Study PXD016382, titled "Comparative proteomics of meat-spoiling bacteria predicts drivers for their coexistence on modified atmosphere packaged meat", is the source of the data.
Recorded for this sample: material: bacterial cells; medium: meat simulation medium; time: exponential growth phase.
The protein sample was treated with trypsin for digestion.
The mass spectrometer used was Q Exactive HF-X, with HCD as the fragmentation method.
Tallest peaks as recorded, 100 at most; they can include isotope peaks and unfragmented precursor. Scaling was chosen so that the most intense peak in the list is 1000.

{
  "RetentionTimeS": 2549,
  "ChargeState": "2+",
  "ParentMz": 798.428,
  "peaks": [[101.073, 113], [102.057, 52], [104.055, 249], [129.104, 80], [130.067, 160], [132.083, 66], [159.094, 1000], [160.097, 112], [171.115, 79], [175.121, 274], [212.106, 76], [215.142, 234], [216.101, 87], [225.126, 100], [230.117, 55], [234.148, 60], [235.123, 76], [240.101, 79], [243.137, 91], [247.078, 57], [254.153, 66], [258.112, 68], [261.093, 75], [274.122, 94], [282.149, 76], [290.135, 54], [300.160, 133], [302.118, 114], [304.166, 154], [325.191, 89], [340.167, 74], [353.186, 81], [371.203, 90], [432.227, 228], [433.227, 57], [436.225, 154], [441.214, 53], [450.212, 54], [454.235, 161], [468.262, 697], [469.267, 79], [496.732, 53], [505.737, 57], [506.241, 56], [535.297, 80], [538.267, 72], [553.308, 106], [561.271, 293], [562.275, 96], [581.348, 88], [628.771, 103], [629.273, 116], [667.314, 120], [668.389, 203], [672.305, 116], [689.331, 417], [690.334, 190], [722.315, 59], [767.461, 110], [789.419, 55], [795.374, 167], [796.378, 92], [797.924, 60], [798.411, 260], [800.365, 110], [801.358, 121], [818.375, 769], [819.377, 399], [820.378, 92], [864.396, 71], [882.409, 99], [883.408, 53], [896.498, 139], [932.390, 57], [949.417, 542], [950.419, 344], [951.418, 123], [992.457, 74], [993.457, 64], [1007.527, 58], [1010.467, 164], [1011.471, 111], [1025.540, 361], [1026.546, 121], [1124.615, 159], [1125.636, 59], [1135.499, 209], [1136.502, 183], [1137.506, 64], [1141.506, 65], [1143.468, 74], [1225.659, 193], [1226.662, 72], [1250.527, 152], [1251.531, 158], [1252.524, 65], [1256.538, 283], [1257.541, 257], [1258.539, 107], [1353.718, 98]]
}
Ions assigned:
y2 234.148
y4 468.262
y5 581.348
y8 896.498
y9 1025.540
y10 1124.615
y11 1225.659
y13 1353.718
b2 243.137
b3 300.160
y1-18 129.104
y9-18 1007.527
b2-18 225.126
b3-18 282.149
b4-18 353.186
b5-18 454.235
b6-18 553.308
a1 102.057
a2 215.142
parent-18^2 789.419
internal GAT-18 212.106
internal GAT 230.117
y4 13C 469.267
y9 13C 1026.546
y11 13C 1226.662
Likeliest peptide: ELGATVEEVSLPHSK (almost certain, 99%)
Elemental formula: C69H114N18O25 | Monoisotopic mass: 1594.8203 Da | Intensity explained: 23% | From protein: Glutamyl-tRNA(Gln) amidotransferase subunit A (gatA, A0AAW9K2H9) | Protein positions: 287-301 | Measured neutral mass: 1594.841 Da
Likely also present: IGETHEGASQMDWMEQEQER/3 at m/z 797.68, with b2 171.115, y1 175.121, y2 304.166, y3 432.227, b5 538.267, y4 561.271, b6 667.314, y5 689.331, b8 795.374, y6 818.375, b9 882.409, y7 949.417, b10 1010.467, y8 1135.499, b11 1141.506, y9 1250.527, b12 1256.538